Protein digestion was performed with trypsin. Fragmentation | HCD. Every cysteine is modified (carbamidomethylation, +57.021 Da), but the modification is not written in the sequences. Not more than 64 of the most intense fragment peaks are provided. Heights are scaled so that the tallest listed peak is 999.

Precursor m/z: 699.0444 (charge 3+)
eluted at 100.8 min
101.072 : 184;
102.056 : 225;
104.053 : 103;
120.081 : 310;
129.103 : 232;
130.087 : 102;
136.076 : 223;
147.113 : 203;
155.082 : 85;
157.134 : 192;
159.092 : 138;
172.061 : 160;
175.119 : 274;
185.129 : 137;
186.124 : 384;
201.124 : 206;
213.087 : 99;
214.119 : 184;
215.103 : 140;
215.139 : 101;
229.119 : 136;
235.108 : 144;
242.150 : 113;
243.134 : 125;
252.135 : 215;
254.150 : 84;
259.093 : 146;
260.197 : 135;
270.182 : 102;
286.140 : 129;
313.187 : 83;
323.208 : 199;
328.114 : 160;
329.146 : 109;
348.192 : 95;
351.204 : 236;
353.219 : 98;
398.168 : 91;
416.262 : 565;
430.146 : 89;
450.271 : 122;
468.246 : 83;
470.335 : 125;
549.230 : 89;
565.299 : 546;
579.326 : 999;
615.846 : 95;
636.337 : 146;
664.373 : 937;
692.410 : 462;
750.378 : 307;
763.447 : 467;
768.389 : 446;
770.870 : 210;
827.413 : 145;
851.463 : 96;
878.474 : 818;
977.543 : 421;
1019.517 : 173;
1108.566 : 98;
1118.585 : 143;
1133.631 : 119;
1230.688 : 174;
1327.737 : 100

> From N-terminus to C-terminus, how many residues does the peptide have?
It contains 21 residues.

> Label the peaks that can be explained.
y1 at 175.119 | y4 at 416.262 | y5 at 579.326 | y6 at 692.410 | y7 at 763.447 | y8 at 878.474 | y9 at 977.543 | y11 at 1133.631 | y12 at 1230.688 | y12^2+ at 615.846 | y13 at 1327.737 | y13^2+ at 664.373 | b2 at 185.129 | b3 at 313.187 | b8 at 768.389 | b11 at 1019.517 | b12 at 1118.585 | b8-H2O at 750.378 | a2 at 157.134 | internal GP at 155.082 | internal PD at 213.087 | internal VD at 215.103 | internal LQ at 242.150 | internal PPG at 252.135 | internal PGV at 254.150 | internal VDA at 286.140 | internal AIY at 348.192 | internal VPPG at 351.204 | internal PGVV at 353.219 | internal QGPD at 398.168 | internal PPGVV at 450.271 | internal PGVVD at 468.246 | internal PPGVVD at 565.299 | immonium Q at 101.072 | immonium Y at 136.076

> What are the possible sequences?
ALQGPDSVPPGVVDAIYGALR (confidence 99%)